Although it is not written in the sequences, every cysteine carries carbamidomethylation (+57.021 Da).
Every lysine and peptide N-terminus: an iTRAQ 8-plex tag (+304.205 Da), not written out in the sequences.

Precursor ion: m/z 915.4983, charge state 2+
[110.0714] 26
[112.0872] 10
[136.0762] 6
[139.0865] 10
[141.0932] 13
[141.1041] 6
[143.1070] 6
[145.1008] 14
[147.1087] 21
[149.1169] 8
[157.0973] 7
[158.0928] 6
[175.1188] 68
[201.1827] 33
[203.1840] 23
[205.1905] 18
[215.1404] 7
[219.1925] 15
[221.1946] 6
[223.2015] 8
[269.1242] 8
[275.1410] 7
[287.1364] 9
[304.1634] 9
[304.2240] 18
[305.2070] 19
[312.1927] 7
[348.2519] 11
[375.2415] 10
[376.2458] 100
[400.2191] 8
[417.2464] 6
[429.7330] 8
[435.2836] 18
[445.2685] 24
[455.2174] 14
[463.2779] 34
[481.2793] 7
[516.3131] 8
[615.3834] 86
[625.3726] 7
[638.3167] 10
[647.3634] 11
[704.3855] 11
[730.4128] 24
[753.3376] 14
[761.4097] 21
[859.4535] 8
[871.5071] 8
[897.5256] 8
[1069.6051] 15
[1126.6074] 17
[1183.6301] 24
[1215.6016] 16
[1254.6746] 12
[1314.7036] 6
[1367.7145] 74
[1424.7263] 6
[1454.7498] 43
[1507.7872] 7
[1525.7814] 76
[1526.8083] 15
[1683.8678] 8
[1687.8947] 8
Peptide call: ASP[Oxidation]AGGPLEDVVIER
Confidence in the match: 0.90
PTMs: oxidation on P3
Formula: C72[13C]7H132N21[15N]O27
Monoisotopic mass: 1828.9837 Da
Backbone bonds with an ion: 13 of 14
Neutral mass: 1828.982 Da
Order not fixed by the main ion series: P7-L8
Explained peaks: imm R-NH3 112.09, y1-NH3 158.09, y1 175.12, y2-NH3 287.14, y2 304.16, a1 348.25, b1 376.25, y3-NH3 400.22, y3 417.25, a2 435.28, b2-H2O 445.27, b2 463.28, y4 516.31, y5 615.38, b4 647.36, b5 704.39, y6 730.41, b6 761.41, y7 859.45, y9 1069.61, y10 1126.61, y11 1183.63, b10 1215.60, y12 1254.67, b11 1314.70, y13 1367.71, y14 1454.75, b13 1526.81

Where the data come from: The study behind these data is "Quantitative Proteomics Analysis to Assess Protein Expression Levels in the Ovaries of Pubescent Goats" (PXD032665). In terms of species, the sample is from Capra hircus. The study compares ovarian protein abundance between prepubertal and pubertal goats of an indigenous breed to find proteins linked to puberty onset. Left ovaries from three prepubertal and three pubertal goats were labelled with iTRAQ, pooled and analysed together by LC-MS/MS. Sample details: strain: Anhui white goat; material: ovary; itraq mix: prepubertal and pubertal ovaries. Digestion was done with trypsin. Instrument of acquisition: Q Exactive HF.